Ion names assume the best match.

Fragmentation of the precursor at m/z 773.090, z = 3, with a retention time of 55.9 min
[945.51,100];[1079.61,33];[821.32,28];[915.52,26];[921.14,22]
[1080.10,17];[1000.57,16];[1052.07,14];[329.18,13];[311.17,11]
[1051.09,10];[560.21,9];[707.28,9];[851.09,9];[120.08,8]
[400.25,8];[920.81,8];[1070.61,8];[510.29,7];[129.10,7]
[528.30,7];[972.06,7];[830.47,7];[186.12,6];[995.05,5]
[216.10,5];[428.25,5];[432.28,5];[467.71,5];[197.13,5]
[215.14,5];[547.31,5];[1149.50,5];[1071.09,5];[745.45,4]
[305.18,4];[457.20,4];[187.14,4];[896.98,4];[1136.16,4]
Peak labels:
896.98 y15++
945.51 y16++
995.05 y17++
1052.07 y18++
215.14 b2+
329.18 b3+
428.25 b4+
197.13 b2-H2O+
311.17 b3-H2O+
187.14 a2+
400.25 a4+
120.08 imm F
Peptide: LTNVPMLEVLRFIC(pam)SNAGLR - 30%
Observed mass: 2316.248 Da

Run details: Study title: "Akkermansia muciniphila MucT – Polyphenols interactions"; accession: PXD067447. The sample was prepared from Akkermansia muciniphila ATCC BAA-835. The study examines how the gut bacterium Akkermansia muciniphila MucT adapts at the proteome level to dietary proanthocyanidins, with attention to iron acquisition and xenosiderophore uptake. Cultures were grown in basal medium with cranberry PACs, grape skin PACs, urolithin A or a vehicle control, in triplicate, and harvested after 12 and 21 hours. The sample: strain: MucT (ATCC BAA-835); material: cells; medium: basal medium; treatment: vehicle control; time: 21 h. Digestion of the proteins employed trypsin. Data were collected with HCD fragmentation on Orbitrap Exploris 480.